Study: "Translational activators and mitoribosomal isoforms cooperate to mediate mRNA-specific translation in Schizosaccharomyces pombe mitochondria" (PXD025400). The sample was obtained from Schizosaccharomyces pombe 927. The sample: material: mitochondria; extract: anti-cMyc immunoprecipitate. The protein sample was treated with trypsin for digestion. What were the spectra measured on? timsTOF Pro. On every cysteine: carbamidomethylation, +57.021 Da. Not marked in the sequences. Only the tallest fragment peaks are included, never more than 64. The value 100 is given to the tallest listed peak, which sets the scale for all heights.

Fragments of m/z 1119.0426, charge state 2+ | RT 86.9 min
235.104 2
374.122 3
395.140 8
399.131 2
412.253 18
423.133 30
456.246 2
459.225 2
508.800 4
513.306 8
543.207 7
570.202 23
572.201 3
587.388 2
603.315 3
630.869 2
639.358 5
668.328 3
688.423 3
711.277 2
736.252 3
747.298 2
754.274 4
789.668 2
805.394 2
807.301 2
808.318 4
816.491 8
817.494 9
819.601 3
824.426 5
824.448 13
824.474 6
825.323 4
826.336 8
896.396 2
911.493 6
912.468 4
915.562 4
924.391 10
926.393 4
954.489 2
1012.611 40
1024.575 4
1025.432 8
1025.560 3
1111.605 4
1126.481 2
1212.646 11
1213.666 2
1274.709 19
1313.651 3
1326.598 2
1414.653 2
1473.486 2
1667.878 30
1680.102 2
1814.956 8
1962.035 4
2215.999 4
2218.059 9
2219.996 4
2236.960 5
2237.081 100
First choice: CDFFPSAVTTSLSPDVTPAPK
Conf.: 99%
Modifications: only the fixed ones
Calculated monoisotopic mass: 2236.0722 Da
Bond coverage: 13 of 20
Protein: Uncharacterized protein PYUK71.03c (SPAPYUK71.03c, Q9UT00)
Protein positions: 831-851
Taxon: Schizosaccharomyces pombe
Precursor neutral mass: 2236.071 Da
Peak assignments:
  395.140 a3
  412.253 y4
  423.133 b3
  456.246 int PSAVT
  513.306 y5
  570.202 b4
  754.274 b6
  807.301 b7-H2O
  824.448 y8
  825.323 b7
  896.396 a8
  911.493 y9
  924.391 b8
  1024.575 y10
  1025.432 b9
  1111.605 y11
  1126.481 b10
  1212.646 y12
  1326.598 b12
  1667.878 y17
  1814.956 y18
  1962.035 y19
  2237.081 prec